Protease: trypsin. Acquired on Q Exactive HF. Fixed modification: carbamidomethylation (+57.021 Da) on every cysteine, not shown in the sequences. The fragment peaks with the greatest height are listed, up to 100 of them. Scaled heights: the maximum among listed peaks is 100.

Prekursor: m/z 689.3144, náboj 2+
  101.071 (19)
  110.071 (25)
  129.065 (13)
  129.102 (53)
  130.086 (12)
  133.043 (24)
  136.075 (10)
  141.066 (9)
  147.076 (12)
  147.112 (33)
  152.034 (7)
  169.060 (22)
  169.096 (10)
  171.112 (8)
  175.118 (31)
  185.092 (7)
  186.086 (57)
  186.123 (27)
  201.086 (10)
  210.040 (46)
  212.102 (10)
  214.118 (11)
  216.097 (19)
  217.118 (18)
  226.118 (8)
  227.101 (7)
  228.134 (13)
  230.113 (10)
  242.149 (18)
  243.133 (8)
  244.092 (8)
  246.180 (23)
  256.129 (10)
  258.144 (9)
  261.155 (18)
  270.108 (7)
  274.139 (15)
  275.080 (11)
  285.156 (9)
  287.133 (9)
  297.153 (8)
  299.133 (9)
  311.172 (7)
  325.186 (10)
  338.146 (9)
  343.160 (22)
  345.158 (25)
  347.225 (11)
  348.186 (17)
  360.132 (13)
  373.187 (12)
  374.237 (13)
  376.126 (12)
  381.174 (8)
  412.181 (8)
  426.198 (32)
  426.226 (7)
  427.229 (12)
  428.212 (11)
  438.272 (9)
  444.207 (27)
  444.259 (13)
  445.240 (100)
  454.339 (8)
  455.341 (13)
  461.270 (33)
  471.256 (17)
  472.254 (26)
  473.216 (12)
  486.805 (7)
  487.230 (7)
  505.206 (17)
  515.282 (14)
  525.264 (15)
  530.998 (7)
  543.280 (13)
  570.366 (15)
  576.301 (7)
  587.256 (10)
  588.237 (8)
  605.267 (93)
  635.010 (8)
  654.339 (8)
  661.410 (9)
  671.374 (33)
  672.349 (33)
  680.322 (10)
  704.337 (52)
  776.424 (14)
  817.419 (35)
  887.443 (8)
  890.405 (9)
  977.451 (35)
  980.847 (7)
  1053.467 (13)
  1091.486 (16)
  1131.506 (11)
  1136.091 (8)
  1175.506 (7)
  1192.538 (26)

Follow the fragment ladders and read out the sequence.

Taking the precursor at m/z 689.3144 with its charge of 2+, we get a neutral mass of 1376.614 Da.

Starting from water plus a proton (19.018), the y series reads from the C-terminus:
y1 147.112: +128.094 = K
y2 261.155: +114.043 = N
y3 348.186: +87.031 = S
y4 445.240: +97.054 = P
y5 605.267: +160.027 = C(+57.02)
y6 704.337: +99.070 = V
y7 817.419: +113.082 = L/I
y8 977.451: +160.032 = C(+57.02)
y9 1091.486: +114.035 = N
y10 1192.538: +101.052 = T
From the last y ion to the intact peptide (MH+): 185.08 = possibly A + N, or G + Q (order not shown)

Start at 1.007 (a proton) and follow the b series from the N-terminus:
b2 186.086: +185.079 = possibly A + N, or G + Q (order not shown)
b3 287.133: +101.047 = T

These steps get as far as [gap 185.079]TNCLVCPSNK, leaving the gaps open. L is written for L/I.

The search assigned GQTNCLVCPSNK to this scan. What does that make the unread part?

Gap 185.079 -> GQ (185.080)
The peptide's calculated mass is 1376.618 Da.

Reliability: almost certain
Fragment assignments: y1 +K 147.112 | y2 +N 261.155 | y3 +S 348.186 | y4 +P 445.240 | y5 +C 605.267 | y6 +V 704.337 | y7 +L 817.419 | y8 +C 977.451 | y9 +N 1091.486 | y10 +T 1192.538 | b2 +GQ 186.086 | b3 +T 287.133 | y1-H2O 129.102 | y1-NH3 130.086 | y4-H2O 427.229 | y4-NH3 428.212 | y5-H2O 587.256 | y5-NH3 588.237 | y10-NH3 1175.506 | b2-NH3 169.060 | b3-NH3 270.108 | int. PSN 299.133 | int. CLV 373.187 | int. TNC 376.126 | int. NCLV 487.230 | Imm-Q 101.071 | Imm-C(cam) 133.043